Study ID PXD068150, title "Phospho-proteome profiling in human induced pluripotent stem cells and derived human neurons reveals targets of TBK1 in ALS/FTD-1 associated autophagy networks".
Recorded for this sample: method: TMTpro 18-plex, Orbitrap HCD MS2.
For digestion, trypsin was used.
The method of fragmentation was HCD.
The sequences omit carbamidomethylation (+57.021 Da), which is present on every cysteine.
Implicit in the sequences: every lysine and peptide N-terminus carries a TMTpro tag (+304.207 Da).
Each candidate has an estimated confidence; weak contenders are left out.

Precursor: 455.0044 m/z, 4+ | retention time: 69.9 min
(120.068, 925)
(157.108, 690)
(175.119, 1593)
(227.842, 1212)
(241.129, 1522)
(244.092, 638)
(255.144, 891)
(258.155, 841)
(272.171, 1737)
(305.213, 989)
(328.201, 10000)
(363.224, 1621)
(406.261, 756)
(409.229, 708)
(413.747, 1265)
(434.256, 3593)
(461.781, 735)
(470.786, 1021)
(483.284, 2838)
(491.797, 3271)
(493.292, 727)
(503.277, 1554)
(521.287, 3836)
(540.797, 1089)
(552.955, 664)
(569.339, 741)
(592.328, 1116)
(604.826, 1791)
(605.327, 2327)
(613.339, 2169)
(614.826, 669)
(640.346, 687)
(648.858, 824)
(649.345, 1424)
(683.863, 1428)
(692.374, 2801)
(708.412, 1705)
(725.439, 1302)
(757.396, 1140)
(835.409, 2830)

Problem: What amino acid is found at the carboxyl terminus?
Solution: Arginine [R].

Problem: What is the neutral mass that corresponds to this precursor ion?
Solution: 1815.988 Da, the result of (m/z minus 1.00728) times 4.

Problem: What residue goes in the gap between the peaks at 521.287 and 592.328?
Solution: gap=71.041; residue=alanine (A); residue mass=71.037

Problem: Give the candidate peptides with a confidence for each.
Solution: {"ESAGADTRPTVRPR": "very strong, 99%"}

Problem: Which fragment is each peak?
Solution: 175.119 -> y(1) | 272.171 -> y(2) | 725.439 -> y(6) | 363.224 -> y(6)^2 | 491.797 -> y(8)^2 | 328.201 -> y(8)^3 | 613.339 -> y(11)^2 | 409.229 -> y(11)^3 | 648.858 -> y(12)^2 | 692.374 -> y(13)^2 | 434.256 -> b(1) | 521.287 -> b(2) | 592.328 -> b(3) | 649.345 -> b(4) | 835.409 -> b(6) | 157.108 -> y(1)-18 | 255.144 -> y(2)-17 | 708.412 -> y(6)-17 | 483.284 -> y(8)-17^2 | 540.797 -> y(9)-17^2 | 604.826 -> y(11)-17^2 | 640.346 -> y(12)-17^2 | 683.863 -> y(13)-17^2 | 503.277 -> b(2)-18 | 406.261 -> a(1) | 493.292 -> a(2) | 244.092 -> internal GAD | 258.155 -> internal TR | 305.213 -> intact tag | 605.327 -> y(11)-17^2 M+1

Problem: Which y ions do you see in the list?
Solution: y1, y2, y6, y8, y11, y12 and y13.

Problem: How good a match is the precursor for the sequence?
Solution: The m/z calculates to 455.0042, so the error is +0.5 ppm.

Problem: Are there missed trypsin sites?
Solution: None.

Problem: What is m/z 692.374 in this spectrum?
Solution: The signal at m/z 692.374 corresponds to y(13)^2, namely the last 13 residues (SAGADTRPTVRPR), charge 2+.